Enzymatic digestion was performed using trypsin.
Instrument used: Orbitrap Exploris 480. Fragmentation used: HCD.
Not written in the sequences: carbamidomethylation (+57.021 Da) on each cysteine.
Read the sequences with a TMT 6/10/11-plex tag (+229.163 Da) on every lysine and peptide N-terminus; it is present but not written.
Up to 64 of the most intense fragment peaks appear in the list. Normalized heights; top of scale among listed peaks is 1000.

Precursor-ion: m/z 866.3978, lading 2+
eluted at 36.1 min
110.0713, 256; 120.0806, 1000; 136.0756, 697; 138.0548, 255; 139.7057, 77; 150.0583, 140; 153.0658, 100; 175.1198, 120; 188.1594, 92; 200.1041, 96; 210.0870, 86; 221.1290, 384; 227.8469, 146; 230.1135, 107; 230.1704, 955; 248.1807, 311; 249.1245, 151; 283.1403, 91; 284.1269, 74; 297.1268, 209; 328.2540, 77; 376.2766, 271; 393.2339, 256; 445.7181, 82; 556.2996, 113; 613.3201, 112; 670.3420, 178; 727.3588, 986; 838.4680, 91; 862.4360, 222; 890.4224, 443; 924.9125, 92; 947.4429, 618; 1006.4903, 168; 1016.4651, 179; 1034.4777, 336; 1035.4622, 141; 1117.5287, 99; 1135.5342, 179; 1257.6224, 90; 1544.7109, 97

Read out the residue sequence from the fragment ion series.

Given a precursor m/z of 866.3978 and a charge of 2+, the neutral mass equals 1730.781 Da.

b ions, from the N-terminus, starting at a proton (1.007):
b1 393.2339: +392.2266 = Y with the terminal +229.16
b2 556.2996: +163.0657 = Y
b3 613.3201: +57.0205 = G
b4 670.3420: +57.0219 = G
b5 727.3588: +57.0168 = G
b6 890.4224: +163.0636 = Y
b7 947.4429: +57.0205 = G
b8 1034.4777: +87.0348 = S
b9 1135.5342: +101.0565 = T
Between the last b ion and the whole peptide (MH+ - H2O): 578.24 = an open gap

That gives YYGGGYGST[578.24]; these steps do not settle the rest.

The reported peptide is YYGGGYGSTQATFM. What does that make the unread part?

- QATFM: calculated 578.252, observed 578.24
Total: 1730.781 Da calculated, 1730.781 Da from the precursor.

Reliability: almost certain, 99%
Annotated peaks: 120.08 imm(F), 727.36 b5, 230.17 tag ion, 136.08 imm(Y), 947.44 b7, 890.42 b6, 221.13 internal TF-CO, 1034.48 b8, 393.23 b1, 297.13 y2, 1016.47 b8-H2O, 1135.53 b9, 670.34 b4, 1006.49 a8, 249.12 internal TF, 150.06 y1, 556.30 b2, 613.32 b3, 230.11 internal TQ, 1117.53 b9-H2O, 200.10 internal QA